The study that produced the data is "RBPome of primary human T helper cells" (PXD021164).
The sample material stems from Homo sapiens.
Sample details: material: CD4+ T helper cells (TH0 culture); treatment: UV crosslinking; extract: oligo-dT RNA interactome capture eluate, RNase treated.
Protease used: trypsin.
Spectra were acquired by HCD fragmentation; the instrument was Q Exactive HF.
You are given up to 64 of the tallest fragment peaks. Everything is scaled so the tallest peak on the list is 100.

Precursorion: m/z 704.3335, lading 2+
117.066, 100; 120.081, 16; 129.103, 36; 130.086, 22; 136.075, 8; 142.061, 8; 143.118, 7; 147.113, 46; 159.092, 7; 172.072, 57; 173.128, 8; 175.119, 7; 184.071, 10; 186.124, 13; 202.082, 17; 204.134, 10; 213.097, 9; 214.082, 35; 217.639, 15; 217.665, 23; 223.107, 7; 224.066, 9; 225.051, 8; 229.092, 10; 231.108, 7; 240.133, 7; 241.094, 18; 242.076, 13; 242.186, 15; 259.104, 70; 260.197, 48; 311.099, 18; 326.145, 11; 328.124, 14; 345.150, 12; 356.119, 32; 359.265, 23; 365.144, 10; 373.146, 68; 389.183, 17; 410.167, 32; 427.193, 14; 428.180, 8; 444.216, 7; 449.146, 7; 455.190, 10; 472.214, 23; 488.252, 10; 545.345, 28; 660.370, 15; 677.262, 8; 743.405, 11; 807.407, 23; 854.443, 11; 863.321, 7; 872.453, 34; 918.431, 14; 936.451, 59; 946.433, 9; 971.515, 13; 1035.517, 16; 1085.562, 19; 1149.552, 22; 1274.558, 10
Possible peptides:
1) (+57.02)-SNNVEM(+15.99)DWVLK	65%
Neutral mass: 1406.652 Da
Explained peaks:
117.07 → a1
129.10 → y1-H2O
130.09 → y1-NH3
147.11 → y1
159.09 → immonium W
229.09 → internal NN
231.11 → a2
241.09 → b2-H2O
242.08 → b2-NH3
242.19 → y2-H2O
259.10 → b2
260.20 → y2
345.15 → a3
356.12 → b3-NH3
359.27 → y3
373.15 → b3
449.15 → internal M(+15.99)DW
455.19 → b4-NH3
472.21 → b4
545.35 → y4
660.37 → y5
743.41 → y6-CH4SO
807.41 → y6
863.32 → b7
872.45 → y7-CH4SO
918.43 → y7-H2O
936.45 → y7
971.52 → y8-CH4SO
1035.52 → y8
1085.56 → y9-CH4SO
1149.55 → y9